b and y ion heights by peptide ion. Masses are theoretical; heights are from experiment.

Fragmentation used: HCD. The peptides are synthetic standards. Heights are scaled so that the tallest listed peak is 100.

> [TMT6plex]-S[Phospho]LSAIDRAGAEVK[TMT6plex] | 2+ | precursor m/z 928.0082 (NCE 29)
* 376.276 | 93.0 y1
* 397.169 | 11.0 b1
* 475.344 | 45.0 y2
* 480.295 | 100.0 y7(2+)
* 594.351 | 6.0 y9(2+)
* 604.387 | 8.0 y3
* 629.869 | 19.0 y10(2+)
* 673.385 | 20.0 y11(2+)
* 675.424 | 10.0 y4
* 729.927 | 66.0 y12(2+)
* 732.445 | 20.0 y5
* 803.482 | 20.0 y6
* 896.433 | 32.0 b6
* 959.584 | 88.0 y7
* 1074.610 | 7.0 y8
* 1187.695 | 7.0 y9
* 1258.732 | 7.0 y10
* 1345.764 | 12.0 y11
* 1458.848 | 5.0 y12

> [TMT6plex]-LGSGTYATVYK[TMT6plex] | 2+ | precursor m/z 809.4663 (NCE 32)
* 343.254 | 52.0 b1
* 376.276 | 100.0 y1
* 400.276 | 25.0 b2
* 487.308 | 21.0 b3
* 539.339 | 88.0 y2
* 544.329 | 12.0 b4
* 638.407 | 31.0 y3
* 645.377 | 32.0 b5
* 739.455 | 39.0 y4
* 808.440 | 38.0 b6
* 810.492 | 41.0 y5
* 879.477 | 40.0 b7
* 973.556 | 24.0 y6
* 980.525 | 49.0 b8
* 1074.603 | 9.0 y7
* 1079.593 | 44.0 b9
* 1131.625 | 18.0 y8
* 1218.657 | 13.0 y9
* 1242.657 | 23.0 b10
* 1275.678 | 47.0 y10

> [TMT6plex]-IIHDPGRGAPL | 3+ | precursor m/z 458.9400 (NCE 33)
* 132.102 | 3.0 y1
* 229.155 | 18.0 y2
* 297.202 | 45.0 b3(2+)
* 334.198 | 13.0 y7(2+)
* 343.254 | 29.0 b1
* 354.716 | 61.0 b4(2+)
* 456.338 | 97.0 b2
* 460.241 | 2.0 y9(2+)
* 513.314 | 1.0 y5
* 538.314 | 3.0 b8(2+)
* 570.336 | 6.0 y6
* 573.833 | 17.0 b9(2+)
* 593.397 | 6.0 b3
* 667.389 | 100.0 y7
* 708.424 | 19.0 b4
* 782.416 | 6.0 y8

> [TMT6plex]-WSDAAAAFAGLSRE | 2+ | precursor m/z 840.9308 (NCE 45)
* 148.060 | 3.0 y1
* 304.162 | 12.0 y2
* 391.194 | 12.0 y3
* 416.250 | 32.0 b1
* 461.243 | 3.0 y9(2+)
* 503.282 | 21.0 b2
* 561.299 | 10.0 y5
* 618.308 | 100.0 b3
* 632.336 | 11.0 y6
* 689.346 | 46.0 b4
* 760.383 | 62.0 b5
* 779.405 | 6.0 y7
* 831.420 | 54.0 b6
* 850.442 | 6.0 y8
* 902.457 | 38.0 b7
* 921.479 | 6.0 y9
* 992.516 | 5.0 y10
* 1049.525 | 9.0 b8
* 1063.553 | 32.0 y11
* 1120.562 | 2.0 b9
* 1177.584 | 3.0 b10
* 1178.580 | 5.0 y12
* 1265.612 | 6.0 y13

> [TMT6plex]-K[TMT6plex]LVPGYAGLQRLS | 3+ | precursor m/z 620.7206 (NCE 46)
* 219.134 | 2.0 y2
* 294.218 | 100.0 b1(2+)
* 350.760 | 59.0 b2(2+)
* 375.235 | 4.0 y3
* 400.294 | 30.0 b3(2+)
* 477.331 | 15.0 b5(2+)
* 503.294 | 3.0 y4
* 531.291 | 13.0 y10(2+)
* 558.863 | 8.0 b6(2+)
* 587.428 | 29.0 b1
* 594.381 | 6.0 b7(2+)
* 616.378 | 1.0 y5
* 622.892 | 7.0 b8(2+)
* 673.399 | 5.0 y6
* 700.512 | 9.0 b2
* 744.436 | 6.0 y7
* 799.581 | 5.0 b3
* 907.500 | 3.0 y8
* 964.521 | 5.0 y9
* 1061.574 | 14.0 y10
* 1160.642 | 1.0 y11
* 1273.726 | 1.0 y12

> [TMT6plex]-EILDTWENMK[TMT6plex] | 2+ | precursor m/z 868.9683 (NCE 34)
* 359.213 | 73.0 b1
* 376.276 | 68.0 y1
* 472.297 | 59.0 b2
* 507.316 | 24.0 y2
* 585.381 | 33.0 b3
* 621.359 | 29.0 y3
* 700.408 | 100.0 b4
* 750.402 | 25.0 y4
* 801.456 | 33.0 b5
* 936.481 | 20.0 y5
* 987.535 | 9.0 b6
* 1037.529 | 51.0 y6
* 1116.578 | 16.0 b7
* 1152.556 | 24.0 y7
* 1230.620 | 13.0 b8
* 1265.640 | 15.0 y8
* 1378.724 | 11.0 y9

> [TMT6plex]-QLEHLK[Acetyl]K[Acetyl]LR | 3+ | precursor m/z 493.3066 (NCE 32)
* 175.119 | 15.0 y1
* 288.203 | 9.0 y2
* 314.711 | 3.0 y4(2+)
* 358.229 | 18.0 b1
* 369.211 | 91.0 b4(2+)
* 371.253 | 18.0 y5(2+)
* 425.753 | 8.0 b5(2+)
* 439.782 | 32.0 y6(2+)
* 458.309 | 28.0 y3
* 471.313 | 22.0 b2
* 504.303 | 2.0 y7(2+)
* 510.806 | 16.0 b6(2+)
* 560.846 | 5.0 y8(2+)
* 595.858 | 17.0 b7(2+)
* 600.355 | 100.0 b3
* 628.414 | 80.0 y4
* 652.400 | 4.0 b8(2+)
* 737.414 | 24.0 b4
* 741.498 | 63.0 y5
* 850.498 | 3.0 b5
* 878.557 | 10.0 y6
* 1007.600 | 2.0 y7
* 1120.684 | 2.0 y8

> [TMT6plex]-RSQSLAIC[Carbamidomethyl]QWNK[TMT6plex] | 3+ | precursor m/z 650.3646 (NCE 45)
* 193.639 | 4.0 b1(2+)
* 237.155 | 4.0 b2(2+)
* 301.185 | 6.0 b3(2+)
* 344.701 | 61.0 b4(2+)
* 376.276 | 97.0 y1
* 386.271 | 15.0 b1
* 401.243 | 59.0 b5(2+)
* 436.761 | 72.0 b6(2+)
* 473.303 | 34.0 b2
* 490.319 | 100.0 y2
* 493.303 | 14.0 b7(2+)
* 573.319 | 4.0 b8(2+)
* 601.362 | 8.0 b3
* 637.348 | 2.0 b9(2+)
* 676.398 | 38.0 y3
* 688.394 | 32.0 b4
* 801.478 | 48.0 b5
* 804.457 | 10.0 y4
* 872.515 | 63.0 b6
* 964.487 | 7.0 y5
* 985.599 | 10.0 b7
* 1145.630 | 5.0 b8

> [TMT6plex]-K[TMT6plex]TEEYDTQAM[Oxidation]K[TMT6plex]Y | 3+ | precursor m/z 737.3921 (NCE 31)
* 294.218 | 3.0 b1(2+)
* 344.742 | 2.0 b2(2+)
* 409.263 | 10.0 b3(2+)
* 473.784 | 22.0 b4(2+)
* 539.339 | 16.0 y2
* 555.316 | 13.0 b5(2+)
* 587.428 | 3.0 b1
* 612.829 | 100.0 b6(2+)
* 663.353 | 26.0 b7(2+)
* 686.374 | 11.0 y3
* 727.382 | 51.0 b8(2+)
* 757.412 | 18.0 y4
* 762.901 | 33.0 b9(2+)
* 817.518 | 3.0 b3
* 836.419 | 3.0 b10(2+)
* 885.470 | 6.0 y5
* 946.561 | 5.0 b4
* 986.518 | 16.0 y6
* 1101.545 | 3.0 y7
* 1109.624 | 3.0 b5
* 1224.651 | 12.0 b6
* 1264.608 | 2.0 y8
* 1325.699 | 5.0 b7
* 1393.651 | 1.0 y9
* 1453.757 | 3.0 b8
* 1524.795 | 2.0 b9

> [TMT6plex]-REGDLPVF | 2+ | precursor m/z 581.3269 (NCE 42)
* 166.086 | 5.0 y1
* 265.155 | 3.0 y2
* 344.185 | 100.0 b4(2+)
* 362.207 | 3.0 y3
* 386.271 | 2.0 b1
* 400.727 | 10.0 b5(2+)
* 449.253 | 28.0 b6(2+)
* 498.787 | 2.0 b7(2+)
* 572.335 | 2.0 b3
* 687.362 | 37.0 b4
* 800.446 | 9.0 b5